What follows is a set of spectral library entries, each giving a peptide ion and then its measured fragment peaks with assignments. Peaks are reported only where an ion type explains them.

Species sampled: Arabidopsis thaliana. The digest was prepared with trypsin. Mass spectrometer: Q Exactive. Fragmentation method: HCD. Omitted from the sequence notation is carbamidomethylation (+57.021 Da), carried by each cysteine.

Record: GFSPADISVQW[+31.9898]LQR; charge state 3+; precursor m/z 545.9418
120.081 948 imm F
141.101 170 int(PA-CO)
157.096 106 int(SP-CO)
159.091 176 imm W
167.081 90 int(SP-H2O)
169.097 137 int(PA)
175.119 412 y1+
177.102 999 a2+
185.092 185 int(SP)
205.097 330 b2+
284.123 811 int(PAD)
286.151 136 y2-NH3+
303.178 190 y2+
371.155 309 int(SPAD)
397.209 104 int(PADI)
416.262 201 y3+
617.306 393 y4-NH3+
634.330 434 y4+
745.366 264 y5-NH3+
762.387 734 y5+
861.457 329 y6+
948.489 313 y7+
Estimated confidence: high, 90%